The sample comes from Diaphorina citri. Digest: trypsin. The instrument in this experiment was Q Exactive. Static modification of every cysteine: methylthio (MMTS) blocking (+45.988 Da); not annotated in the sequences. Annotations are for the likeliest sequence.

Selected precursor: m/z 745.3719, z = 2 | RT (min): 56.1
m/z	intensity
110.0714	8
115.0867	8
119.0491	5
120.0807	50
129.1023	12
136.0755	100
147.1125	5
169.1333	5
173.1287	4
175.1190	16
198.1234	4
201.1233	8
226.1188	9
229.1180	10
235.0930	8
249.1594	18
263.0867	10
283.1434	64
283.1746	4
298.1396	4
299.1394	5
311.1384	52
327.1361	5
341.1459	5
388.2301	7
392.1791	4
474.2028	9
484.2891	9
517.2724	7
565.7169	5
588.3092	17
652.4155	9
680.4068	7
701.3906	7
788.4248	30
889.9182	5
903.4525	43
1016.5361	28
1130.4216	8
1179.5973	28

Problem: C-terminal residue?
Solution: Residue: arginine (R).

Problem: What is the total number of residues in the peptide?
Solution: Length: 12 residues.

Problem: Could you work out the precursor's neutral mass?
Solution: Neutral mass = 2 × (m/z − 1.00728) = 1488.729 Da.

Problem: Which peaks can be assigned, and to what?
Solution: 120.0807 -> Imm-F, 136.0755 -> Imm-Y, 173.1287 -> internal SL-CO, 175.1190 -> y1, 201.1233 -> internal SL, 229.1180 -> internal ID, 283.1434 -> a2, 299.1394 -> internal YY-CO, 311.1384 -> b2, 327.1361 -> internal YY, 388.2301 -> y3, 392.1791 -> internal YID, 474.2028 -> b3, 517.2724 -> y4, 588.3092 -> y5, 701.3906 -> y6, 788.4248 -> y7, 903.4525 -> y8, 1016.5361 -> y9, 1179.5973 -> y10

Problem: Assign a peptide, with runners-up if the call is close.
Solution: FYYIDSLAENVR, probability 99%

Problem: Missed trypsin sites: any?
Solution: None were missed.

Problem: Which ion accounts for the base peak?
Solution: The peak at m/z 136.0755 is the ion Imm-Y, which here means the immonium ion of tyrosine.

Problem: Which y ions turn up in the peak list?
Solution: y1, y3, y4, y5, y6, y7, y8, y9 and y10.

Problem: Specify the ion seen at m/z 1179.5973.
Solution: m/z 1179.5973 = y10; the last 10 residues (YIDSLAENVR), charge 1+.